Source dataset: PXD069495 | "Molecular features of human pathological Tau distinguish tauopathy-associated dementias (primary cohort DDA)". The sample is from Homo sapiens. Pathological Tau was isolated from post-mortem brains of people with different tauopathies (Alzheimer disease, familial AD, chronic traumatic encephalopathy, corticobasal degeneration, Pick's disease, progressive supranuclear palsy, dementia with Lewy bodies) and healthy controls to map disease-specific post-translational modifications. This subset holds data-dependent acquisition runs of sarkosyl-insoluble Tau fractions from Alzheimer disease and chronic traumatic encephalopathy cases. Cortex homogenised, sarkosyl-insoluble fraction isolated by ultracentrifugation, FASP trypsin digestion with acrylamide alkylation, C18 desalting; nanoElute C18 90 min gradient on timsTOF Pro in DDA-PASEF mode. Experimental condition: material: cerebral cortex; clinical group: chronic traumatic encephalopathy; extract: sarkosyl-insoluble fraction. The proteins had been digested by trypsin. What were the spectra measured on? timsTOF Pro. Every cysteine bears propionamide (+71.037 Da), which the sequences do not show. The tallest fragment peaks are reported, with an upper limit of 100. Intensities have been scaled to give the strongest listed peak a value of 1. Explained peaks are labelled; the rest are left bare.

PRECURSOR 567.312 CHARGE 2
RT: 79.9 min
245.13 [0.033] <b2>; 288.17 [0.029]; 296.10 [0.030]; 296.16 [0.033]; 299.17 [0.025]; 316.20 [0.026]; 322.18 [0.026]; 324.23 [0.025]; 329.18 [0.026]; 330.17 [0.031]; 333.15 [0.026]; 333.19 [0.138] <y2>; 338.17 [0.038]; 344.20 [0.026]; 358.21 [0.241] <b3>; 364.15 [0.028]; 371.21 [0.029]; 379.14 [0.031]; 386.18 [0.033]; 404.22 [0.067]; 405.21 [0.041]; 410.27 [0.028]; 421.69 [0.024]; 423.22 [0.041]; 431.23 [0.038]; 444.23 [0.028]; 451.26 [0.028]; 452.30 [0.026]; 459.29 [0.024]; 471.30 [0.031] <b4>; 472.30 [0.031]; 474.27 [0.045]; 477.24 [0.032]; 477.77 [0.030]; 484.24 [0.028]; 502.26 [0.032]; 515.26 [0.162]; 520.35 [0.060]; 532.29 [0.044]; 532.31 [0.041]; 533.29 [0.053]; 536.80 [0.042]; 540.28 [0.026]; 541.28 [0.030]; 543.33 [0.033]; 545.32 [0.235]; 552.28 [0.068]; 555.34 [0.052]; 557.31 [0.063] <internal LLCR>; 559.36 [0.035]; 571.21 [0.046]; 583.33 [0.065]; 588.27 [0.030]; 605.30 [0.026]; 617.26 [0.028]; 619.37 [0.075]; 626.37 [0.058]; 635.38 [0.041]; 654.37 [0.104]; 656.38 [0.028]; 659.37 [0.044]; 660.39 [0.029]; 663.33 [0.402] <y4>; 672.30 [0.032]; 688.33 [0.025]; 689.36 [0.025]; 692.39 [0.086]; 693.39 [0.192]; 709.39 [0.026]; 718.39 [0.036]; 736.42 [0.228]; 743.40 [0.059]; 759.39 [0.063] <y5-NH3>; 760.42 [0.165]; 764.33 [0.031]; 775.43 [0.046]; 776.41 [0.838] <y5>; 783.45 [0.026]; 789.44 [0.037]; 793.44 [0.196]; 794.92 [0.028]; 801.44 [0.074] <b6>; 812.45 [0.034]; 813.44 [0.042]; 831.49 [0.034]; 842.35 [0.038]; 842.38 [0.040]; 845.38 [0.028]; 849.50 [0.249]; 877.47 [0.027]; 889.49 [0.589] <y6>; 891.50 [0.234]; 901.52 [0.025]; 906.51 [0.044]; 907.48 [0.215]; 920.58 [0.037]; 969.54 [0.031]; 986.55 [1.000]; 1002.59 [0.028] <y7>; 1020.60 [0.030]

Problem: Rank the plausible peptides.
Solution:
- MLLLCRWK (0.85)

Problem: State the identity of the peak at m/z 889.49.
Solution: The ion y6 accounts for m/z 889.49: the last 6 residues (LLCRWK), charge 1+.

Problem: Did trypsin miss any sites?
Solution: 1: after R6.